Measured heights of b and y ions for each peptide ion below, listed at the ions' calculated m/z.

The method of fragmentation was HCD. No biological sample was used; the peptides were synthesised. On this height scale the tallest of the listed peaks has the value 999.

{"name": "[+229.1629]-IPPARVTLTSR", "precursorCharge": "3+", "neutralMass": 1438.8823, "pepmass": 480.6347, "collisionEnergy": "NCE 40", "mz_array": [175.1190, 262.1510, 343.2543, 363.1987, 382.7527, 416.7536, 432.2869, 440.3070, 452.2722, 476.2827, 482.8107, 500.7986, 539.3527, 549.3250, 577.3304, 589.8766, 608.3969, 633.3926, 676.3988, 1000.5898, 1097.6426], "intensity_array": [470, 60, 999, 120, 100, 20, 10, 60, 40, 150, 90, 80, 50, 749, 320, 30, 80, 70, 250, 20, 20], "annotation": ["y1", "y2", "b1", "y3", "b5++", "y7++", "b6++", "b2", "y8++", "y4", "b7++", "y9++", "b8++", "y10++", "y5", "b9++", "b4", "b10++", "y6", "y9", "y10"]}

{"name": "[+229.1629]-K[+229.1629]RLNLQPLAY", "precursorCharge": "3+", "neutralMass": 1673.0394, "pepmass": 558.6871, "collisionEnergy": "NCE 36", "mz_array": [182.0812, 253.1183, 463.2551, 485.8317, 542.3738, 606.4031, 654.9294, 711.4715, 746.9901, 1083.7402, 1211.7988], "intensity_array": [210, 70, 10, 40, 100, 999, 220, 290, 100, 10, 20], "annotation": ["y1", "y2", "y4", "b4++", "b5++", "b6++", "b7++", "b8++", "b9++", "b5", "b6"]}

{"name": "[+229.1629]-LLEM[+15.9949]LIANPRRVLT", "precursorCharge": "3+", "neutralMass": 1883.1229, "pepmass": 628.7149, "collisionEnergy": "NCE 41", "mz_array": [120.0655, 233.1496, 343.2543, 371.2401, 428.2616, 456.3383, 463.7802, 488.3191, 520.3222, 576.8642, 585.3809, 650.3819, 732.4163, 741.4730, 845.5004, 926.5530, 1039.6371], "intensity_array": [91, 45, 530, 151, 61, 515, 45, 151, 61, 136, 999, 45, 379, 61, 197, 61, 30], "annotation": ["y1", "y2", "b1", "y6++", "y7++", "b2", "y8++", "y4", "y9++", "y10++", "b3", "y11++", "b4", "y6", "b5", "y8", "y9"]}

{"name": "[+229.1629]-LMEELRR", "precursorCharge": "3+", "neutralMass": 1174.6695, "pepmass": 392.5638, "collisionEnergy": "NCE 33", "mz_array": [175.1190, 222.6557, 287.1770, 331.2201, 343.2543, 351.6983, 417.2185, 444.3041, 474.2948, 501.2862, 573.3467, 603.3373, 732.3799, 833.4298, 845.4640], "intensity_array": [340, 999, 250, 20, 350, 30, 120, 20, 270, 120, 20, 260, 210, 20, 20], "annotation": ["y1", "y3++", "y4++", "y2", "b1", "y5++", "y6++", "y3", "b2", "b6++", "y4", "b3", "b4", "y6", "b5"]}

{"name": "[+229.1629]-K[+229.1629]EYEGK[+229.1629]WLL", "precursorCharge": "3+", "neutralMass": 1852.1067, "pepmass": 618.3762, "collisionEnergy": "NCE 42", "mz_array": [132.1019, 245.1860, 294.2177, 358.7390, 394.7652, 440.2707, 504.7920, 533.3027, 587.4281, 711.9316, 716.4707, 788.5232, 804.9713, 845.5446, 879.5340, 974.5872, 1008.5766, 1065.5980, 1137.6505, 1266.6931], "intensity_array": [40, 110, 250, 999, 100, 260, 390, 160, 160, 330, 160, 90, 50, 250, 50, 100, 110, 70, 100, 160], "annotation": ["y1", "y2", "b1++", "b2++", "y4++", "b3++", "b4++", "b5++", "b1", "b6++", "b2", "y4", "b7++", "y5", "b3", "y6", "b4", "b5", "y7", "y8"]}

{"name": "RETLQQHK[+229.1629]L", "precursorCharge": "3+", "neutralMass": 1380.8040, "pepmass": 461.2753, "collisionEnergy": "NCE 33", "mz_array": [313.7130, 314.6743, 387.1987, 447.2330, 489.3598, 500.2827, 613.3588, 626.4187, 628.3413, 754.4773, 756.3999], "intensity_array": [280, 130, 230, 250, 999, 629, 60, 450, 629, 110, 709], "annotation": ["y3++", "b5++", "b3", "b7++", "y2", "b4", "y8++", "y3", "b5", "y4", "b6"]}

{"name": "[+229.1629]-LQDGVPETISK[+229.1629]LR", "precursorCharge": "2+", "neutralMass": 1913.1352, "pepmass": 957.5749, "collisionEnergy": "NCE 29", "mz_array": [175.1190, 288.2030, 343.2543, 471.3128, 586.3398, 586.8636, 643.3613, 645.4609, 664.9086, 732.4929, 742.4297, 786.4514, 813.9770, 845.5770, 870.5190, 946.6247, 968.5250, 1069.5728, 1075.6672, 1172.7201, 1182.6567, 1271.7885, 1328.8099, 1443.8369, 1571.8954, 1740.0308], "intensity_array": [180, 50, 380, 190, 819, 150, 350, 30, 240, 60, 569, 30, 50, 40, 80, 170, 60, 20, 40, 999, 20, 70, 839, 170, 250, 100], "annotation": ["y1", "y2", "b1", "b2", "b3", "y8++", "b4", "y3", "y10++", "y4", "b5", "y12++", "b11++", "y5", "b12++", "y6", "b7", "b8", "y7", "y8", "b9", "y9", "y10", "y11", "y12", "b12"]}

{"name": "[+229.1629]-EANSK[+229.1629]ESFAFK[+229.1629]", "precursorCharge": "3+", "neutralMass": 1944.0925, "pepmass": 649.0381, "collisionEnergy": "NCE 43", "mz_array": [359.2128, 376.2757, 430.2499, 494.7950, 523.3442, 544.2928, 559.3163, 594.3813, 602.8323, 631.3249, 676.3665, 701.4108, 711.8851, 741.4497, 785.4193, 793.9507, 828.4817, 957.5243], "intensity_array": [989, 999, 430, 100, 519, 420, 250, 430, 260, 210, 170, 40, 110, 160, 70, 100, 290, 140], "annotation": ["b1", "y1", "b2", "b5++", "y2", "b3", "b6++", "y3", "b7++", "b4", "b8++", "y8++", "b9++", "y4", "b10++", "y10++", "y5", "y6"]}

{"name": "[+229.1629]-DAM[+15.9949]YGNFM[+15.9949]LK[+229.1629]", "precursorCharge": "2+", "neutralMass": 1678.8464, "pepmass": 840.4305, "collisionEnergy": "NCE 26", "mz_array": [345.1971, 376.2757, 416.2343, 489.3598, 563.2697, 636.3952, 726.3330, 783.3544, 783.4636, 897.3974, 954.5280, 1044.4658, 1117.5913, 1191.5012, 1264.6267, 1304.5852, 1335.6638], "intensity_array": [999, 999, 519, 380, 500, 210, 410, 110, 160, 190, 579, 280, 440, 200, 250, 380, 480], "annotation": ["b1", "y1", "b2", "y2", "b3", "y3", "b4", "b5", "y4", "b6", "y6", "b7", "y7", "b8", "y8", "b9", "y9"]}

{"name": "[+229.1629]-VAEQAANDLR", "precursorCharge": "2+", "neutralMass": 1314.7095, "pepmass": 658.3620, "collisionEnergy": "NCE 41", "mz_array": [175.1190, 288.2030, 329.2386, 400.2757, 403.2299, 517.2729, 529.3184, 588.3100, 657.3769, 659.3471, 728.4140, 787.4057, 799.4511, 913.4941, 916.4483, 987.4854, 1028.5210], "intensity_array": [320, 999, 200, 130, 20, 10, 200, 20, 220, 30, 140, 60, 60, 30, 30, 100, 120], "annotation": ["y1", "y2", "b1", "b2", "y3", "y4", "b3", "y5", "b4", "y6", "b5", "y7", "b6", "b7", "y8", "y9", "b8"]}